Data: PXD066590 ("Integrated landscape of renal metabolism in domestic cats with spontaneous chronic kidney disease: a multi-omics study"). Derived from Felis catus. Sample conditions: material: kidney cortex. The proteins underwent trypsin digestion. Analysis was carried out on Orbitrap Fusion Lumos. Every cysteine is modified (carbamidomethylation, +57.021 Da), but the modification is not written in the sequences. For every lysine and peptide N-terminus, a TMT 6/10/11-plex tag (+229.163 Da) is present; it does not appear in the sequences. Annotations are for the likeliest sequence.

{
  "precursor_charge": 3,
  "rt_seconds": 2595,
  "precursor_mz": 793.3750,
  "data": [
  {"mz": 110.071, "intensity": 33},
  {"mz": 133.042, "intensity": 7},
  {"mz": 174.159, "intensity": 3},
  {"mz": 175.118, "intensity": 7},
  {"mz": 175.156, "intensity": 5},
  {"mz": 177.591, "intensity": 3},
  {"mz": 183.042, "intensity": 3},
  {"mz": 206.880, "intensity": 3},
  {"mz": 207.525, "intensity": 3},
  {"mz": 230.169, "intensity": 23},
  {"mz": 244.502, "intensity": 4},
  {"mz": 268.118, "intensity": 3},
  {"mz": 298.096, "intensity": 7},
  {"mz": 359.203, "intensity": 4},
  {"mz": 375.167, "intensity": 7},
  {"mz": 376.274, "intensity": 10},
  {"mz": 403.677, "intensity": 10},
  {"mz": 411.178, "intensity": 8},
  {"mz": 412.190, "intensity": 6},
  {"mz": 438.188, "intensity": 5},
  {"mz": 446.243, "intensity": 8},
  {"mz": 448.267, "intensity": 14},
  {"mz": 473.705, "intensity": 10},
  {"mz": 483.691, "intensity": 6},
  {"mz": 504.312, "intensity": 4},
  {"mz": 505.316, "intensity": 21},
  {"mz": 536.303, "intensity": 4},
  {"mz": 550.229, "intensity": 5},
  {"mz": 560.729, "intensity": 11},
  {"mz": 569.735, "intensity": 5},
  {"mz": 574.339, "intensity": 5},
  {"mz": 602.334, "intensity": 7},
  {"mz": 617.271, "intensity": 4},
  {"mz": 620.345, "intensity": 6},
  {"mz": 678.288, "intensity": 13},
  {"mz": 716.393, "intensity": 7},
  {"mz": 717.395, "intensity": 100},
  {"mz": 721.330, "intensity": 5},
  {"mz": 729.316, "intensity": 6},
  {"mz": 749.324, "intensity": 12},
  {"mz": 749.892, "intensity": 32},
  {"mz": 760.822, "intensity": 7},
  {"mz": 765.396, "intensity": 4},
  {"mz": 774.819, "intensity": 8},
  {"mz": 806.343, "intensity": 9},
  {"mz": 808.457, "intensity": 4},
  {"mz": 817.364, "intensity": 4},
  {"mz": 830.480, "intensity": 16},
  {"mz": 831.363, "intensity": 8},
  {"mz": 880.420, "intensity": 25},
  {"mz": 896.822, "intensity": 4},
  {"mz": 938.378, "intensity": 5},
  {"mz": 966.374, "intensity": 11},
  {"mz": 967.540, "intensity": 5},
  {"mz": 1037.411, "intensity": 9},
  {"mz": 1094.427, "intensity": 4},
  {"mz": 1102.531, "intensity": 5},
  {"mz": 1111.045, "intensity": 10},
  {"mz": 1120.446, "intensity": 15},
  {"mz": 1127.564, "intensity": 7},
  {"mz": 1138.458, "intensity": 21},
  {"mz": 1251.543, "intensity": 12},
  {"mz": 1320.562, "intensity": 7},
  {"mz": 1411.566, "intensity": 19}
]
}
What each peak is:
y1: 376.274
y2: 505.316
y3: 620.345
y4: 717.395
y4++: 359.203
y5: 830.480
y6: 967.540
y7: 1127.564
b2: 550.229
b3: 678.288
b4: 749.324
b5: 806.343
b6: 966.374
b7: 1037.411
b8: 1138.458
b9: 1251.543
b10: 1411.566
b11++: 774.819
b12++: 831.363
y3-H2O: 602.334
b8-H2O: 1120.446
a4: 721.330
a6: 938.378
CH internal: 298.096
TIC internal: 375.167
ICH internal: 411.178
immonium H: 110.071
immonium C(cam): 133.042
intact tag: 230.169
Call: CCQAGCATICHLPDEK (99%)
PTMs: only the fixed ones | Elemental formula: C91[13C]8H162N26[15N]2O31S4 | Calculated monoisotopic mass: 2377.1053 Da | Share of listed intensity explained: 63% | Order not fixed by the main ion series: C1-C2